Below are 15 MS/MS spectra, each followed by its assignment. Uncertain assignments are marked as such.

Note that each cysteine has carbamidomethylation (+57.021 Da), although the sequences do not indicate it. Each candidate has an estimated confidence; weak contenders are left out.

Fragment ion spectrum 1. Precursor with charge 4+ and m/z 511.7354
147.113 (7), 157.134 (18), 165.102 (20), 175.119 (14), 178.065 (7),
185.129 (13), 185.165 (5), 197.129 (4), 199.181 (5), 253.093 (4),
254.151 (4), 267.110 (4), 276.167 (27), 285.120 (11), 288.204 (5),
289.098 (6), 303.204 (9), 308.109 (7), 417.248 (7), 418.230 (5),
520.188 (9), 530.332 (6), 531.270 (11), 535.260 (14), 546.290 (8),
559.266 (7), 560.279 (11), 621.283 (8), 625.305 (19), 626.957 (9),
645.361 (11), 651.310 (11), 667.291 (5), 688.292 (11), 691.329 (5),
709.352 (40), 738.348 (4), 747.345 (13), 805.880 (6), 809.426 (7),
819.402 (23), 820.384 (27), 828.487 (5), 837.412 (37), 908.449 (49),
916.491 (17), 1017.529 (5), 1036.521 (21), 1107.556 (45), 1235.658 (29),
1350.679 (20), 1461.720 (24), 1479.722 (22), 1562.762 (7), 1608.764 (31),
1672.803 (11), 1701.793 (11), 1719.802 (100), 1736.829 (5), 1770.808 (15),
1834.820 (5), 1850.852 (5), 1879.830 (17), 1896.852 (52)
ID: FCQEEDKATQRPYTS[Formyl]R
How sure: possible
Next best: FCQEEDKATQRPYT[Formyl]SR - possible
The fragments leave the site open.
Assignments for the leading candidate:
y1 175.119
y5 651.310
y8 1036.521
y9 1107.556
y10 1235.658
y11 1350.679
y12 1479.722
y13 1608.764
y14 1736.829
y15 1896.852
b2 308.109
y12-H2O 1461.720
y14-NH3 1719.802
y15-NH3 1879.830
internal CQ 289.098

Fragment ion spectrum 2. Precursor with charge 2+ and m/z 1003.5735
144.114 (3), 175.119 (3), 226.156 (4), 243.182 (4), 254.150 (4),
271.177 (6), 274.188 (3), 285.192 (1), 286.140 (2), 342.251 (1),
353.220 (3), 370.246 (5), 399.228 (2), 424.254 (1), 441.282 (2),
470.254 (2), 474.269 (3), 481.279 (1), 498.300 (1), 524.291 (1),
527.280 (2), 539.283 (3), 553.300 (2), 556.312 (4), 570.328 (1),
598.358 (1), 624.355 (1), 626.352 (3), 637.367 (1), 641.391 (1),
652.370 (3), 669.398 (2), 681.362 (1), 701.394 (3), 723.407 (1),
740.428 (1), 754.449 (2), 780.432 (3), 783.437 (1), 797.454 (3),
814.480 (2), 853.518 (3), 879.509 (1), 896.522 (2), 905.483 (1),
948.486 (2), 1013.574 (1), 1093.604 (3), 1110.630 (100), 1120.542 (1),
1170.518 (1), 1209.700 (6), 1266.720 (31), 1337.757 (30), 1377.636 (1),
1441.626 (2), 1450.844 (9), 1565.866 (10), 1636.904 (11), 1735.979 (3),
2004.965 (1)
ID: [Carbamyl]-KVVADIAGVPAQINIAEVR
How sure: likely
Next best: K[Carbamyl]VVADIAGVPAQINIAEVR - unlikely
The fragments leave the site open.
Assignments for the leading candidate:
y1 175.119
y2 274.188
y4 474.269
y6 701.394
y7 814.480
y9 1013.574
y10 1110.630
y11 1209.700
y12 1266.720
y13 1337.757
y14 1450.844
y15 1565.866
y15²⁺ 783.437
y16 1636.904
y17 1735.979
b2 271.177
b3 370.246
b4 441.282
b5 556.312
b6 669.398
b7 740.428
b8 797.454
b9 896.522
y5-NH3 570.328
y10-NH3 1093.604
b2-NH3 254.150
b3-NH3 353.220
b4-NH3 424.254
b5-NH3 539.283
b6-NH3 652.370
b7-NH3 723.407
b8-NH3 780.432
b11-NH3²⁺ 524.291
a1 144.114
a2 243.182
a3 342.251
internal VAD 286.140
internal VADI 399.228
internal PAQINI 637.367

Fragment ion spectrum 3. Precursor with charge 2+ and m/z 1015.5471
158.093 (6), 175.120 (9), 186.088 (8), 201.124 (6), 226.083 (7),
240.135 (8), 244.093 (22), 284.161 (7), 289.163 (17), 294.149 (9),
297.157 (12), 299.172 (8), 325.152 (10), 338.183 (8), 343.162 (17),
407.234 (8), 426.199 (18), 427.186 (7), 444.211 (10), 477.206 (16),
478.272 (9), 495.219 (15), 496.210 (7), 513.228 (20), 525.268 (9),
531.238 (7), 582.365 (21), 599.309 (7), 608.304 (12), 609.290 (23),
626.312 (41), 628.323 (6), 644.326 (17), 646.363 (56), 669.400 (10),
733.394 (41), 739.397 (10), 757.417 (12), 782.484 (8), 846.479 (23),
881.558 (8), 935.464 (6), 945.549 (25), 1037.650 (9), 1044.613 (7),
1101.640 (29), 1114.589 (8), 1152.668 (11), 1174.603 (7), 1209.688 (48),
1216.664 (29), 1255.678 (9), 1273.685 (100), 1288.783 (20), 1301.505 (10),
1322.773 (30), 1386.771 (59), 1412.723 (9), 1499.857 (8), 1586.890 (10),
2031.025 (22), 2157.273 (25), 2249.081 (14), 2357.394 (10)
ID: ENVTSIIGN[Deamidated]GVVLSPAALM[Oxidation]K
How sure: confident
Elemental formula: C88H152N22O30S | Intensity explained: 71% | Residues the ladder does not order: E1-N2, P15-A16, M19-K20
Assignments:
y2 294.149
y3 407.234
y4 478.272
y6 646.363
y7 733.394
y8 846.479
y9 945.549
y10 1044.613
y11 1101.640
y12 1216.664
y13 1273.685
y14 1386.771
y15 1499.857
y16 1586.890
b2 244.093
b3 343.162
b4 444.211
b5 531.238
b6 644.326
b7 757.417
y6-CH4SO 582.365
y7-CH4SO 669.400
y8-CH4SO 782.484
y12-CH4SO 1152.668
y13-CH4SO 1209.688
y13-H2O 1255.678
y14-CH4SO 1322.773
b2-H2O 226.083
b3-H2O 325.152
b4-H2O 426.199
b4-NH3 427.186
b5-H2O 513.228
b6-H2O 626.312
b7-H2O 739.397
internal VT 201.124
internal PAA 240.135

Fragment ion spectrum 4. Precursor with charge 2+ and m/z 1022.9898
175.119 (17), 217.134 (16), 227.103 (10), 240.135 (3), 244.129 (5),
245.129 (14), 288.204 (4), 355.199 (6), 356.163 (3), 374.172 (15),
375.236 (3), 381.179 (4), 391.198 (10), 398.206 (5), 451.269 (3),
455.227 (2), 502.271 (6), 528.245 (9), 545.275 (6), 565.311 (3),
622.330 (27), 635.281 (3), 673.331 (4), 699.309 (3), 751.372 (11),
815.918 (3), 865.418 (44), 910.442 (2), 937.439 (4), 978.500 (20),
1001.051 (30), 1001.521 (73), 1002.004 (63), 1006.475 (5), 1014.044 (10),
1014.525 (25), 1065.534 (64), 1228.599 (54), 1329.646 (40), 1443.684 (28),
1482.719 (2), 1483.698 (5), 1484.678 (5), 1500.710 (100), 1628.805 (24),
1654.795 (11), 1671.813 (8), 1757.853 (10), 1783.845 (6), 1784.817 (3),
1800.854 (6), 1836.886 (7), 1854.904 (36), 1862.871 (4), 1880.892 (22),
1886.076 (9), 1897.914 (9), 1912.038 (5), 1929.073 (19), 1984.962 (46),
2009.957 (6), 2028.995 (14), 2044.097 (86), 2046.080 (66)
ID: FPEK[Carbamyl]GNTYSINEGNYIR
How sure: probable
Elemental formula: C90H133N25O30 | Intensity explained: 48% | Residues the ladder does not order: none
Assignments:
y1 175.119
y2 288.204
y3 451.269
y4 565.311
y5 622.330
y6 751.372
y7 865.418
y8 978.500
y9 1065.534
y10 1228.599
y11 1329.646
y12 1443.684
y13 1500.710
y14 1671.813
y15 1800.854
y16 1897.914
b2 245.129
b3 374.172
b4 545.275
y14-NH3 1654.795
y16-NH3 1880.892
b3-H2O 356.163
b4-NH3 528.245
b6-NH3 699.309
a2 217.134
internal PE 227.103
internal NYI 391.198
internal PEK[Carbamyl] 398.206
internal PEK[Carbamyl]G 455.227

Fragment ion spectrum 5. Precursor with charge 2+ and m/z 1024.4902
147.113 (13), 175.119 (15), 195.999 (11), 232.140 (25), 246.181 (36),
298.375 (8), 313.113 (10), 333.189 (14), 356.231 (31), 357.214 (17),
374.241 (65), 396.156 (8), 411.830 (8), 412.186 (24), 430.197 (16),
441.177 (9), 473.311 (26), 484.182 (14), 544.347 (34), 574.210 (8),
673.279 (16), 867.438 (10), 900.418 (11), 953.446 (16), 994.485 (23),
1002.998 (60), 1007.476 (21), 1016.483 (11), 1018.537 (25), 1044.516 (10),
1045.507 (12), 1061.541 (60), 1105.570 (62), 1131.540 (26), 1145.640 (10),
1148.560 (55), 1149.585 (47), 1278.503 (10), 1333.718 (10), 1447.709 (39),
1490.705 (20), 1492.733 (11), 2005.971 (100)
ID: VGDGTQDNLSGCEK[Carbamyl]AVQVK
How sure: probable
Elemental formula: C82H138N26O33S | Intensity explained: 44% | Residues the ladder does not order: V1-T5, N8-L9, G11-K14
Assignments:
y1 147.113
y2 246.181
y3 374.241
y4 473.311
y5 544.347
y9 1061.541
y10 1148.560
y13 1490.705
b5 430.197
b7 673.279
b9 900.418
y3-H2O 356.231
y3-NH3 357.214
y9-NH3 1044.516
y10-NH3 1131.540
b5-H2O 412.186

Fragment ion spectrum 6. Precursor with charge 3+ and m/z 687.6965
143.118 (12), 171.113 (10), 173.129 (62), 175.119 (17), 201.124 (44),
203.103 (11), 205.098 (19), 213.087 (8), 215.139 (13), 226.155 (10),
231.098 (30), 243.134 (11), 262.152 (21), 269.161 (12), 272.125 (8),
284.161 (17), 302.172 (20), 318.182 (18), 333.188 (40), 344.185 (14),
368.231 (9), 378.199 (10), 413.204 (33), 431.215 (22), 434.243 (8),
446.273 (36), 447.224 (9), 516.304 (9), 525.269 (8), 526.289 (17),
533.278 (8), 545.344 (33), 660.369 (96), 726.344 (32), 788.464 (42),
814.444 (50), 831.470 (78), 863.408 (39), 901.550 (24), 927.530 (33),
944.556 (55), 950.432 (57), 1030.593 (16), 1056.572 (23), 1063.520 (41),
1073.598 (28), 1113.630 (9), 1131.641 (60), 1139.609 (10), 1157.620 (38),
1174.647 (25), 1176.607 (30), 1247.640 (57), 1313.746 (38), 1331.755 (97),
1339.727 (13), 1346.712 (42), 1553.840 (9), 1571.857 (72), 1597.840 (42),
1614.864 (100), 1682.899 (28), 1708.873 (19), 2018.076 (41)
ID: FGIEPK[Carbamyl]VALLSHSNFGSSK
How sure: probable
Elemental formula: C93H145N25O28 | Intensity explained: 29% | Residues the ladder does not order: F1-G2, P5-K6, S13-N14, G16-K19
Assignments:
y4 378.199
y5 525.269
y7 726.344
y8 863.408
y9 950.432
y10 1063.520
y11 1176.607
y12 1247.640
y13 1346.712
y15 1614.864
b2 205.098
b3 318.182
b4 447.224
b7 814.444
y15-NH3 1597.840
b8-H2O²⁺ 434.243
internal PK[Carbamyl]V 368.231

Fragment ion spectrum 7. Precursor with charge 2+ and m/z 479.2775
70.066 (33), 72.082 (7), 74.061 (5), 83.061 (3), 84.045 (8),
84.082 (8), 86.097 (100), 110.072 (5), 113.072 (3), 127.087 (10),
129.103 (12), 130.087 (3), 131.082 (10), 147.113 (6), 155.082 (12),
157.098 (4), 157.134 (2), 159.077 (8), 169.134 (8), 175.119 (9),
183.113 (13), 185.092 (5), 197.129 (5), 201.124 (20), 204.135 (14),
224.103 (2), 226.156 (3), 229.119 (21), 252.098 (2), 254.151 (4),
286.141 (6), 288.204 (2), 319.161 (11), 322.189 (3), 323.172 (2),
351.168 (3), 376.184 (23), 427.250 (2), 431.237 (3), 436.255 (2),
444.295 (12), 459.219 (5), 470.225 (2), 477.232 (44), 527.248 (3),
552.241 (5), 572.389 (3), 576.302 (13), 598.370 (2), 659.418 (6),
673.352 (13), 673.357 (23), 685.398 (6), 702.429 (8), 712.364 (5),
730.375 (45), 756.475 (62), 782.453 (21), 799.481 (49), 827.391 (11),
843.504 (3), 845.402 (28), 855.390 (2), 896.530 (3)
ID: ASPSK[Carbamyl]GVIR
How sure: probable
Elemental formula: C40H72N14O13 | Intensity explained: 34% | Residues the ladder does not order: A1-S2, S4-K5, G6-V7
Assignments:
y1 175.119
y2 288.204
y4 444.295
y6 702.429
y7 799.481
b2 159.077
y5-NH3 598.370
y6-NH3 685.398
y7-NH3 782.453
a2 131.082
imm P 70.066
imm V 72.082
imm L/I 86.097

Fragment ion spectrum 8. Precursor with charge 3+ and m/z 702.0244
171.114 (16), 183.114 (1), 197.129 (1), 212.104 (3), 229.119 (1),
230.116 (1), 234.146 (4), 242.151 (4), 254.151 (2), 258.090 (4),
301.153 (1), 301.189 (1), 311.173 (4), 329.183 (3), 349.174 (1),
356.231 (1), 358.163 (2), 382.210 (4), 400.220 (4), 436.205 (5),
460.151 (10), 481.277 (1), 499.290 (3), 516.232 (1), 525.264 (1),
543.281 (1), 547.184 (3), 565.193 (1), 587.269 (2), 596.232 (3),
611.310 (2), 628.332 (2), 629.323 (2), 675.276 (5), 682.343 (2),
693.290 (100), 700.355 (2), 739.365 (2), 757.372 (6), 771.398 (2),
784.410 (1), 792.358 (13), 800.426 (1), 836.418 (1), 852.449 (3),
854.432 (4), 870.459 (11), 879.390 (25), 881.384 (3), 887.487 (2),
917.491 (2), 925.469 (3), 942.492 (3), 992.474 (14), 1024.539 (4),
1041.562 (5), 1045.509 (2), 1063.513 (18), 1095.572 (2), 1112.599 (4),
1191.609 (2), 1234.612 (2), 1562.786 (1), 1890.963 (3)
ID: AVASAVEELK[Carbamyl]ALSVPCSDSK
How sure: probable
Elemental formula: C88H150N24O33S | Intensity explained: 86% | Residues the ladder does not order: A1-V2, S19-K20
Assignments:
y2 234.146
y3 349.174
y4 436.205
y5 596.232
y6 693.290
y7 792.358
y8 879.390
y9 992.474
y10 1063.513
y11 1234.612
b2 171.114
b3 242.151
b4 329.183
b5 400.220
b6 499.290
b7 628.332
b8 757.372
b9 870.459
b10 1041.562
b11 1112.599
y6-H2O 675.276
y10-H2O 1045.509
b4-H2O 311.173
b5-H2O 382.210
b6-H2O 481.277
b8-H2O 739.365
b9-H2O 852.449
b10-NH3 1024.539
b11-NH3 1095.572
a4 301.189
internal VP 197.129
internal ASA-H2O 212.104
internal VE 229.119
internal ASA 230.116
internal PC 258.090
internal LK[Carbamyl]A 356.231
internal VEE 358.163
internal PCSD 460.151
internal EELK[Carbamyl] 543.281
internal PCSDS 547.184

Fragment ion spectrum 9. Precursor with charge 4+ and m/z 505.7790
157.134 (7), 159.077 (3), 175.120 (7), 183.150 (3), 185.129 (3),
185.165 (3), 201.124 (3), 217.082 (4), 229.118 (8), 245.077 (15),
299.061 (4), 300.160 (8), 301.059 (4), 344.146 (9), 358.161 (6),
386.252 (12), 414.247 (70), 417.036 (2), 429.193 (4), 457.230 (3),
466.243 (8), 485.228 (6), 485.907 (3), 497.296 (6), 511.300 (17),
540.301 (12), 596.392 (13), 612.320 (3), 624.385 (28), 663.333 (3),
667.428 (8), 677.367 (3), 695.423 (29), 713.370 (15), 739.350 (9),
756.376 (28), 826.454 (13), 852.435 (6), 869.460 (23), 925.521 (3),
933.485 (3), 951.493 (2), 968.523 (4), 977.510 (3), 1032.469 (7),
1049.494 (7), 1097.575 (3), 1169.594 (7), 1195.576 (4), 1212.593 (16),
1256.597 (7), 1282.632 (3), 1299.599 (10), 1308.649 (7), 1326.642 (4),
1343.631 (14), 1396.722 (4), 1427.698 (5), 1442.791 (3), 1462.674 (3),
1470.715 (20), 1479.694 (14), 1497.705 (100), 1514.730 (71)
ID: RGSLPIALDEVITDGHK[Carbamyl]R
How sure: possible
Assignments:
y1 175.120
y4 540.301
y6 756.376
y7 869.460
y8 968.523
y9 1097.575
y10 1212.593
y12 1396.722
y12³⁺ 466.243
b4 414.247
b5 511.300
b6 624.385
b7 695.423
y6-NH3 739.350
y7-NH3 852.435
y10-NH3 1195.576
y11-NH3 1308.649
a4 386.252
a6 596.392
a7 667.428
internal DEV 344.146
internal LDE 358.161
internal LDEV 457.230

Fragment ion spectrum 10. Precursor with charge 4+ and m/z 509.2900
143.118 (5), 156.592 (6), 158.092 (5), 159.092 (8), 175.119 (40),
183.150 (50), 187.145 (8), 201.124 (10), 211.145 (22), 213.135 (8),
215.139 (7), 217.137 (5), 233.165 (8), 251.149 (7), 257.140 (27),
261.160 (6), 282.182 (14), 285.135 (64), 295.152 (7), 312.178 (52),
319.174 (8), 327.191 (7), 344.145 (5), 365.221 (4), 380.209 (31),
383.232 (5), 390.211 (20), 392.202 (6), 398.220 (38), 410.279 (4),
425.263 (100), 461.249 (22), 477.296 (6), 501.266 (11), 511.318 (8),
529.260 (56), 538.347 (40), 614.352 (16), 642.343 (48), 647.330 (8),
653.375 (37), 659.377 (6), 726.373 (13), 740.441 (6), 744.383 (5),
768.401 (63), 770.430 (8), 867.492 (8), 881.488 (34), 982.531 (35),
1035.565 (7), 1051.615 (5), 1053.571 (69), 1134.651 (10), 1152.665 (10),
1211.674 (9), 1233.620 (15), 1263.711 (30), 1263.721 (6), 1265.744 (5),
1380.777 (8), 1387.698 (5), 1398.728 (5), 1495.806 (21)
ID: HFLMIKPIATLDDILHR at M+1
How sure: confident
Elemental formula: C94H153N25O23S | Intensity explained: 85% | Residues the ladder does not order: H1-F2
Assignments:
y1 175.119
y2 312.178
y2²⁺ 156.592
y3 425.263
y3²⁺ 213.135
y4 538.347
y5 653.375
y5²⁺ 327.191
y6 768.401
y7 881.488
y8 982.531
y9 1053.571
y11 1263.711
b2 285.135
b3 398.220
b4 529.260
b5 642.343
b7 867.492
b9 1051.615
b10 1152.665
b11 1265.744
b12 1380.777
b13 1495.806
y1-NH3 158.092
y2-NH3 295.152
y9-H2O 1035.565
b3-H2O 380.209
b10-H2O 1134.651
a2 257.140
a4 501.266
a5 614.352
internal PI-CO 183.150
internal TL-CO 187.145
internal PI 211.145
internal TL 215.139
internal FL-CO 233.165
internal LH 251.149
internal FL 261.160
internal PIA 282.182
internal LDD 344.145
internal PIAT 383.232
internal FLM 392.202
internal KPIA 410.279

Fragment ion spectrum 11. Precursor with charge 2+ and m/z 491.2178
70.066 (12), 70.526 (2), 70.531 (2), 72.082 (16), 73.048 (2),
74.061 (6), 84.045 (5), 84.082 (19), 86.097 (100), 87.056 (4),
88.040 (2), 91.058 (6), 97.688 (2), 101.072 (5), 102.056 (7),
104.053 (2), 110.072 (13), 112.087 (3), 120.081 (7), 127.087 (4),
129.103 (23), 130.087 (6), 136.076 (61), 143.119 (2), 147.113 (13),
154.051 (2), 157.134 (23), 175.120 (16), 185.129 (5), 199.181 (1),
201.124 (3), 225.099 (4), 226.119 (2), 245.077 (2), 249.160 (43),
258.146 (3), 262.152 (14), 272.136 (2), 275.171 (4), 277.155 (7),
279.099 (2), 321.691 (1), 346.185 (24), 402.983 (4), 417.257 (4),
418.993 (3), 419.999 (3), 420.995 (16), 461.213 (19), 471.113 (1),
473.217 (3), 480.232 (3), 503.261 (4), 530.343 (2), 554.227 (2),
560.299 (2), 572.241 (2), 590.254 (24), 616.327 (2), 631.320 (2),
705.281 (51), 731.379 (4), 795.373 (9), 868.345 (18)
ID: LYDEN[Deamidated]GNR
How sure: confident
Elemental formula: C40H60N12O17 | Intensity explained: 60% | Residues the ladder does not order: G6-N7
Assignments:
y1 175.120
y3 346.185
y4 461.213
y5 590.254
y6 705.281
y7 868.345
b2 277.155
y2-NH3 272.136
y5-H2O 572.241
a2 249.160
internal DE 245.077
internal YD 279.099
imm E-H2O 84.045
imm L/I 86.097
imm N 87.056
imm D 88.040
imm E 102.056
imm R-NH3 112.087
imm Y 136.076

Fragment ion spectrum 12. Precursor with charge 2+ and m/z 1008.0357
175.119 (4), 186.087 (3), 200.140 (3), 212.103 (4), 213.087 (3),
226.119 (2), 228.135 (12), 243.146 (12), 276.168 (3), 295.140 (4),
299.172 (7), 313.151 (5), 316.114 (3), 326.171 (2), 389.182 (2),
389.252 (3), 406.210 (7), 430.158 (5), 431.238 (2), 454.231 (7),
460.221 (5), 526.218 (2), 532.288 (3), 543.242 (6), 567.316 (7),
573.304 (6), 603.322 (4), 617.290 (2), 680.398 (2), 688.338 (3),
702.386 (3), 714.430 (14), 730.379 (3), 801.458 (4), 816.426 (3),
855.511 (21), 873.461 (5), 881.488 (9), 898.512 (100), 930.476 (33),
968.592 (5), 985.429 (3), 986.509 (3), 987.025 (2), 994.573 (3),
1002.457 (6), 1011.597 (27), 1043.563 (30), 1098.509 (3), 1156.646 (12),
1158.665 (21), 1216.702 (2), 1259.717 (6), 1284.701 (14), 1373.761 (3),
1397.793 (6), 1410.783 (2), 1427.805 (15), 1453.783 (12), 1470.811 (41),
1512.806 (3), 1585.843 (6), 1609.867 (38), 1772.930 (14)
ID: [Carbamyl]-AKYPDLQIIGGNVATGAGAR
How sure: likely
Next best: AK[Carbamyl]YPDLQIIGGNVATGAGAR - unlikely
The fragments leave the site open.
Assignments for the leading candidate:
y1 175.119
y5 431.238
y6 532.288
y7 603.322
y8 702.386
y9 816.426
y10 873.461
y11 930.476
y12 1043.563
y13 1156.646
y14 1284.701
y15 1397.793
y16 1512.806
y17 1609.867
y18 1772.930
b2 243.146
b3 406.210
b2-NH3 226.119
b3-NH3 389.182
internal GAG 186.087
internal IGG 228.135
internal PDL 326.171
internal PDLQ 454.231
internal PDLQI 567.316
internal PDLQII 680.398

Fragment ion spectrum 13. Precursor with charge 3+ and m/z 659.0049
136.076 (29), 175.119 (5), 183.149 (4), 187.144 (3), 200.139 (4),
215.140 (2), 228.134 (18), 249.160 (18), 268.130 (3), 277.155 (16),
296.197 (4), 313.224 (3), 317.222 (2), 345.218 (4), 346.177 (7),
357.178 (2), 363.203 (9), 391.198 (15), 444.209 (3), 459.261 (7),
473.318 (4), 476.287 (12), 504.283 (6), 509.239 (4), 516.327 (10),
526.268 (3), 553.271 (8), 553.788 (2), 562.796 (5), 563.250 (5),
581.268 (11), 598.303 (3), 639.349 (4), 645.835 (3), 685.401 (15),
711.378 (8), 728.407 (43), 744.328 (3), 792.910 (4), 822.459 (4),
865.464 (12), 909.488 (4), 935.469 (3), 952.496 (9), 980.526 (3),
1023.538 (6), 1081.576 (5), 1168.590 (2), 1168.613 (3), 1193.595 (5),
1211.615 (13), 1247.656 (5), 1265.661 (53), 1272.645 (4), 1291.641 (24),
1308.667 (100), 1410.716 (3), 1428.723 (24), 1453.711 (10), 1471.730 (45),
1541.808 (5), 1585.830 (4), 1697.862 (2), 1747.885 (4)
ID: GGIYLYPSTASHPDGK[Carbamyl]LR
How sure: probable
Elemental formula: C88H135N25O27 | Intensity explained: 67% | Residues the ladder does not order: G1-I3, A10-S11, P13-D14, G15-L17
Assignments:
y1 175.119
y4 516.327
y6 728.407
y7 865.464
y9 1023.538
y10²⁺ 562.796
y11 1211.615
y12 1308.667
y13 1471.730
y14²⁺ 792.910
y15 1747.885
b3 228.134
b4 391.198
b5 504.283
y6-NH3 711.378
y8-NH3 935.469
y10-H2O²⁺ 553.788
y11-H2O 1193.595
y12-NH3 1291.641
y12-H2O²⁺ 645.835
y13-H2O 1453.711
a3 200.139
a4 363.203
a5 476.287
internal IY-CO 249.160
internal IY 277.155
internal PSTA 357.178
internal PSTAS 444.209
internal PSTASH 581.268
imm Y 136.076

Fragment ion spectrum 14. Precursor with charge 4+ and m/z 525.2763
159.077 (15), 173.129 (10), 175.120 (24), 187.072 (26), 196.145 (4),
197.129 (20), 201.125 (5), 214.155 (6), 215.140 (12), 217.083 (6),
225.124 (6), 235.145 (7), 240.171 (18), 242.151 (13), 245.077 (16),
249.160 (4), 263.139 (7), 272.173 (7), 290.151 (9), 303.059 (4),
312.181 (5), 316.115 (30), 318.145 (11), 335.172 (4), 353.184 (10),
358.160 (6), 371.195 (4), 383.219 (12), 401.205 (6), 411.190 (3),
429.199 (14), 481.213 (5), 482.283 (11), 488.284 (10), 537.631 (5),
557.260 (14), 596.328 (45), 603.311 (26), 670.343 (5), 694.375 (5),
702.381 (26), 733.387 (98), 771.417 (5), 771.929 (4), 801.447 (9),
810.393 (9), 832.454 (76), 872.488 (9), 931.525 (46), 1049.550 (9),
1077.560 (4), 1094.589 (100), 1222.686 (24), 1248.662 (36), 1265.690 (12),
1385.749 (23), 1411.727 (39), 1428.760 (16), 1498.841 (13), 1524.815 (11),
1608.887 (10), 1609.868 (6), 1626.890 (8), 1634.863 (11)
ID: ADEIQIYK[Carbamyl]YVVHNVAHR
How sure: probable
Elemental formula: C94H144N28O27 | Intensity explained: 71% | Residues the ladder does not order: A1-D2
Assignments:
y1 175.120
y2 312.181
y3 383.219
y4 482.283
y5 596.328
y6 733.387
y7 832.454
y8 931.525
y9 1094.589
y10 1265.690
y11 1428.760
y12²⁺ 771.417
b2 187.072
b3 316.115
b4 429.199
b5 557.260
b6 670.343
y5-NH3²⁺ 290.151
y9-NH3 1077.560
y10-NH3 1248.662
y11-NH3 1411.727
y12-NH3 1524.815
b4-H2O 411.190
a2 159.077
a4 401.205
p²⁺ 1049.550
internal IQ-CO 214.155
internal DE-CO 217.083
internal YV-CO 235.145
internal IQ 242.151
internal DE 245.077
internal YV 263.139
internal YK[Carbamyl] 335.172
internal EIQ-H2O 353.184
internal DEI 358.160
internal EIQ 371.195

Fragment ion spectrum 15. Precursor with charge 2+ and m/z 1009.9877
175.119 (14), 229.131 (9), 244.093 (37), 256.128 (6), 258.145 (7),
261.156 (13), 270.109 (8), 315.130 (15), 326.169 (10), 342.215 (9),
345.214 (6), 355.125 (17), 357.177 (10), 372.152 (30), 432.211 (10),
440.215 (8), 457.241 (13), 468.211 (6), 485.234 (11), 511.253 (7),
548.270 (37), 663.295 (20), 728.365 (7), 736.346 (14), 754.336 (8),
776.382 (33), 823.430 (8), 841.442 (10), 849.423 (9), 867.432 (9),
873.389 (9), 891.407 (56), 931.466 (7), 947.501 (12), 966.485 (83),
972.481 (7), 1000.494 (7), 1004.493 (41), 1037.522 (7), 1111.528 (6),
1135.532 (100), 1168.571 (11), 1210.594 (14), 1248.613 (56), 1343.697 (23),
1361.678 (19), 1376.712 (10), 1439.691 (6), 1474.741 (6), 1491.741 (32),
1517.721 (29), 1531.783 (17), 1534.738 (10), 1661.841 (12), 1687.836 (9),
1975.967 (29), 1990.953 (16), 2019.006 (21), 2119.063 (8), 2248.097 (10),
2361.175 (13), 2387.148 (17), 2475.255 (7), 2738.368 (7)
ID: DQAGIDK[Carbamyl]IMIDLDGTENK
How sure: probable
Elemental formula: C83H139N23O33S | Intensity explained: 51% | Residues the ladder does not order: D1-Q2, D6-K7, G14-E16, N17-K18
Assignments:
y2 261.156
y5 548.270
y6 663.295
y7 776.382
y8 891.407
y9 1004.493
y10 1135.532
y11 1248.613
y13 1534.738
b2 244.093
b3 315.130
b4 372.152
b5 485.234
y8-H2O 873.389
y13-NH3 1517.721
y15-NH3 1687.836
b4-NH3 355.125
b5-NH3 468.211
b7-NH3 754.336
b8-NH3 867.432
a5 457.241
internal AGID 357.177

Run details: The sample originates from Enterobacter cloacae. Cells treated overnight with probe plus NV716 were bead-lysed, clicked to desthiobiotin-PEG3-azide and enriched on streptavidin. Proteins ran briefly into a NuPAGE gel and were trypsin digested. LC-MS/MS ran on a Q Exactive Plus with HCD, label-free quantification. The sample was digested using trypsin. The experiment used Q Exactive Plus as its mass spectrometer. The software merged each recognised isotope cluster into one peak at charge 1.